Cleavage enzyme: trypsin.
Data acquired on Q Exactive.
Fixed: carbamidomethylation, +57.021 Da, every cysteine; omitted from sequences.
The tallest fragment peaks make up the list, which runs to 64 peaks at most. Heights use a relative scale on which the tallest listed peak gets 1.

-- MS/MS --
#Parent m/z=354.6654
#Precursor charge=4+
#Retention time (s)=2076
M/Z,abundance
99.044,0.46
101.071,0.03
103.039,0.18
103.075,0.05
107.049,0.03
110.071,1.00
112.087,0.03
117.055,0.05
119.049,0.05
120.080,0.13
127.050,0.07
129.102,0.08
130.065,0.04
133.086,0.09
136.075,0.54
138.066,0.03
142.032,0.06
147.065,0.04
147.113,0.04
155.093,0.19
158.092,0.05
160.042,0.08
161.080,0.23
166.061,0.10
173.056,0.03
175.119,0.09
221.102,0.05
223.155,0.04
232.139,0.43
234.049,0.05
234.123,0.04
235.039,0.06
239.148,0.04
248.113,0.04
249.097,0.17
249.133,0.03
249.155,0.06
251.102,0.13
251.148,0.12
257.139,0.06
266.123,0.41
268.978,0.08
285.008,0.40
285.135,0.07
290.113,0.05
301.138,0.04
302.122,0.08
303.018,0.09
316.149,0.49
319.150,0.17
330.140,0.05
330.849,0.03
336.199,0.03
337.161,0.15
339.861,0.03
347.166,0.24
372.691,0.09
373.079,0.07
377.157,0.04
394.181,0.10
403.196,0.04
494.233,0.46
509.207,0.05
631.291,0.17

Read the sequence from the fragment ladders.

The precursor at m/z 354.6654, charge 4+, has a neutral mass of 1414.632 Da.

Starting from water plus a proton (19.018), the y series reads from the C-terminus:
y1 175.119: +156.101 = R
y2 232.139: +57.020 = G
y3 347.166: +115.027 = a gap consistent with D
y4 494.233: +147.067 = F
y5 631.291: +137.058 = H
Interval from the last y ion to the full peptide (MH+): 784.35 = an unread stretch

The b ladder begins at 1.007 (a proton) and is read from the N-terminus:
b2 266.123: +265.116 = a gap that may be H + Q (this step gives no order)
b3 337.161: +71.038 = A
b4 394.181: +57.020 = G
b5 509.207: +115.026 = D

From b 509.207, y 631.291 and the neutral mass: 276.15 = a gap that may be L/I + Y (this step gives no order)

Reading, N- to C-terminus: {265.116}AGD{276.15}HF{115.027}GR (unresolved stretches are given as masses).

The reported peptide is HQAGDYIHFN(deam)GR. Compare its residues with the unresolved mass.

Gap 265.116 -> HQ (265.117)
Gap 276.15 -> YI (276.147)
Gap 115.027 -> N(deam) (115.027)
Total: 1414.638 Da calculated, 1414.632 Da from the precursor.

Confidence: 99%
Fragment ions: 110.071 [imm. H] | 136.075 [imm. Y] | 316.149 [y5 2+] | 494.233 [y4] | 232.139 [y2] | 266.123 [b2] | 347.166 [y3] | 631.291 [y5] | 319.150 [b3-H2O] | 249.097 [b2-NH3] | 337.161 [b3] | 120.080 [imm. F] | 251.148 [internal IH] | 394.181 [b4] | 372.691 [y6 2+] | 175.119 [y1] | 285.135 [internal HF] | 257.139 [internal HF-CO] | 158.092 [y1-NH3] | 509.207 [b5] | 330.140 [y3-NH3] | 377.157 [b4-NH3] | 248.113 [b2-H2O] | 223.155 [internal IH-CO] | 112.087 [imm. R-NH3] | 101.071 [imm. Q] | 173.056 [internal GD]